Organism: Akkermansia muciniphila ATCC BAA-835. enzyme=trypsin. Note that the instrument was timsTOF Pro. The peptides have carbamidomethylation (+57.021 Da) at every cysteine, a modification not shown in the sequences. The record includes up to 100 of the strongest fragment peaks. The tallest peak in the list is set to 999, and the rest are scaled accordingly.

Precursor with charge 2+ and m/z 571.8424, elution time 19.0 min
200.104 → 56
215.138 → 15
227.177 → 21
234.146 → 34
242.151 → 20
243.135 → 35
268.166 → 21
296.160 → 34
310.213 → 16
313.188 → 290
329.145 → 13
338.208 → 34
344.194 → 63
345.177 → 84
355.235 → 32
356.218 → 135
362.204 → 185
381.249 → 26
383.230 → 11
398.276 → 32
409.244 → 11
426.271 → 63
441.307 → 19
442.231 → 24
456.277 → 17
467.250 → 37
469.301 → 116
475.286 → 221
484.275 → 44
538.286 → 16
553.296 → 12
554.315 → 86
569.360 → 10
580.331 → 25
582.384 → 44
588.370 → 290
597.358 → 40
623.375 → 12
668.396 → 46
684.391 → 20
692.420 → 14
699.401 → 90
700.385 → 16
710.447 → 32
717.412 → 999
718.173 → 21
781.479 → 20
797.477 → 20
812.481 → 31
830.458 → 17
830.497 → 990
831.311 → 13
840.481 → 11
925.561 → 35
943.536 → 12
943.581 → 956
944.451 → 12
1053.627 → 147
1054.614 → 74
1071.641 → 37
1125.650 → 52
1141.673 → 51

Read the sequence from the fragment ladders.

The precursor appears at m/z 571.8424 with charge 2+; its neutral mass is 1141.670 Da.

Reading from the C-terminal end, the y series starts at water plus a proton (19.018):
y2 234.146: +215.128 = possibly K + S
y3 362.204: +128.058 = Q
y4 475.286: +113.082 = L/I
y5 588.370: +113.084 = L/I
y6 717.412: +129.042 = E
y7 830.497: +113.085 = L/I
y8 943.581: +113.084 = L/I
y9 1071.641: +128.060 = Q
Intact peptide (MH+) less the final y ion: 71.04 = A

b series (read from the N-terminus; start 1.007, a proton):
b2 200.104: +199.097 = possibly A + Q
b3 313.188: +113.084 = L/I
b4 426.271: +113.083 = L/I
b6 668.396: +242.125 = possibly E + L/I, or K + N
b7 781.479: +113.083 = L/I
Delta (MH+ - H2O - last b): 343.19 = a gap, left open

The steps fix AQLLELLQ<215.128>, where a mass stands for residues that they leave open. Each L may be isoleucine.

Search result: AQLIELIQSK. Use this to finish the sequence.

215.128 = SK (calculated 215.127)
The peptide's calculated mass is 1141.671 Da.

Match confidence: near certain
Annotation:
200.104	b2
215.138	int IE-CO
227.177	int LI
234.146	y2
242.151	int QL
243.135	int IE
296.160	b3-NH3
313.188	b3
338.208	int LIE-H2O
344.194	y3-H2O
345.177	y3-NH3
355.235	int QLI
356.218	int LIE
362.204	y3
398.276	a4
409.244	b4-NH3
426.271	b4
469.301	int LIEL
475.286	y4
484.275	int QLIE
538.286	b5-NH3
588.370	y5
668.396	b6
699.401	y6-H2O
700.385	y6-NH3
717.412	y6
781.479	b7
812.481	y7-H2O
830.497	y7
925.561	y8-H2O
943.581	y8
1053.627	y9-H2O
1054.614	y9-NH3
1071.641	y9